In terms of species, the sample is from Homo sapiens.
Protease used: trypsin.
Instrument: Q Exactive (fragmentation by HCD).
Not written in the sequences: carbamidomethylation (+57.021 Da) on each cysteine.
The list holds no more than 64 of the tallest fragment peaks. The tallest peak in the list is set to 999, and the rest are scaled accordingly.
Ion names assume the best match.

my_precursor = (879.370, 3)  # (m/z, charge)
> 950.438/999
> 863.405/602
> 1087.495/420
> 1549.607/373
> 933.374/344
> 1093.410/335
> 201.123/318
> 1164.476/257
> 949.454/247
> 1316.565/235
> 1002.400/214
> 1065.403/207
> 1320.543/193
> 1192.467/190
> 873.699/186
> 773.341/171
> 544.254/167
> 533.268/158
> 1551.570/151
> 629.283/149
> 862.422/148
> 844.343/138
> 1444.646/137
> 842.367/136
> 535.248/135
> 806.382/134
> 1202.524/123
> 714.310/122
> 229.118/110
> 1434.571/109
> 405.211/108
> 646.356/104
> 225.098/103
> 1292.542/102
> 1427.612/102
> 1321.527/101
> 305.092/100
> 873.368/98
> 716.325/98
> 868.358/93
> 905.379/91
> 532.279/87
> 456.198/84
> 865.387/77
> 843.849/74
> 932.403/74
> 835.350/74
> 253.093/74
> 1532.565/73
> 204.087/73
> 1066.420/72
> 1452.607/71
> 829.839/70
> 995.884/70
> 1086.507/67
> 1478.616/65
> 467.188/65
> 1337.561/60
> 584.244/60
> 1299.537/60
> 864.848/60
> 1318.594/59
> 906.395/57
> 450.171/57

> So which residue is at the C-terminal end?
Arginine, symbol R.

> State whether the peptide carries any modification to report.
Yes. Modification entry: deamidation on Q21.

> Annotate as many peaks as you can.
  405.211 y3 +TQ(deam)R
  533.268 y4 +Q
  646.356 y5 +I
  806.382 y6 +C
  863.405 y7 +G
  950.438 y8 +S
  1087.495 y9 +H
  544.254 y9²⁺
  1202.524 y10 +D
  1316.565 y11 +N
  1444.646 y12 +Q
  229.118 b2 +DL
  629.283 b5 +ERD
  716.325 b6 +S
  773.341 b7 +G
  933.374 b8 +C
  467.188 b8²⁺
  1093.410 b9 +C
  1192.467 b10 +V
  1320.543 b11 +Q
  1434.571 b12 +N
  1549.607 b13 +D
  843.849 b14²⁺ +H
  995.884 b17²⁺ +SGC
  535.248 y9-H2O²⁺
  1299.537 y11-NH3
  1427.612 y12-NH3
  714.310 y12-NH3²⁺
  1532.565 b13-NH3
  201.123 a2
  905.379 a8
  1065.403 a9
  1164.476 a10
  1292.542 a11
  873.368 p-H2O³⁺
  873.699 p-NH3³⁺
  225.098 int HS
  253.093 int DH
  305.092 int SGC

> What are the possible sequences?
  DLERDSGCCVQNDHSGCIQTQ(deam)R | highly likely, 90%
  DLERDSGCCVQNDHSGCIQ(deam)TQR | less likely, 5%

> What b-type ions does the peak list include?
b2, b5, b6, b7, b8, b9, b10, b11, b12, b13, b14 and b17.